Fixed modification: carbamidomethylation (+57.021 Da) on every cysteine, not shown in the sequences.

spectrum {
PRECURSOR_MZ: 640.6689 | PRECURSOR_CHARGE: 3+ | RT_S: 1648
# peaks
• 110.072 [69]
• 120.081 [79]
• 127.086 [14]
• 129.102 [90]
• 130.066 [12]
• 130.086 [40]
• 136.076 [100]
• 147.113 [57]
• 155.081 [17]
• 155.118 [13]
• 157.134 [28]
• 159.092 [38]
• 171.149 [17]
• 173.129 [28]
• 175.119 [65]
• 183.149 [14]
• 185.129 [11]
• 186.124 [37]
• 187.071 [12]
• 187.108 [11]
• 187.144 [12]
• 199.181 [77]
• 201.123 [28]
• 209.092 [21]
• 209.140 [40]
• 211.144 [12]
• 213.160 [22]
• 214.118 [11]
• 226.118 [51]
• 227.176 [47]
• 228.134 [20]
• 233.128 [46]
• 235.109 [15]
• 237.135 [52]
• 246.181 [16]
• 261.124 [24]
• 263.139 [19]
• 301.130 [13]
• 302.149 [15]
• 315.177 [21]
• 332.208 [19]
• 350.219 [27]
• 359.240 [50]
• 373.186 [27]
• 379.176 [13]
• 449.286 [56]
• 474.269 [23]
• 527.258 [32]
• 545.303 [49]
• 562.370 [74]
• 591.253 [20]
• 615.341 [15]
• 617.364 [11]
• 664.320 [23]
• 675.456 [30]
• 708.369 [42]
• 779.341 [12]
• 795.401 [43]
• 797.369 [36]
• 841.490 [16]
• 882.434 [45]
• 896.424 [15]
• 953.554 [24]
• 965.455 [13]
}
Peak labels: imm. H (110.072), imm. Y (136.076), y1 (175.119), a2 (209.140), b2 (237.135), b3-H2O (332.208), b3 (350.219), y3 (359.240), b4 (449.286), y4 (474.269), y5 (545.303), b5 (562.370), b6 (675.456), y6 (708.369), y7 (795.401), y8 (882.434)
Best candidate: HVLVILTDM[Oxidation]SSYADALR (99%)
Modifications: oxidation on M9
Molecular formula: C84H138N22O27S
Calculated monoisotopic mass: 1918.9822 Da
Error: +1.4 ppm
Cleavages seen: 12 of 16
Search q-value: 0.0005
Observed mass: 1918.985 Da

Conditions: The proteins underwent trypsin digestion. Run on Q Exactive.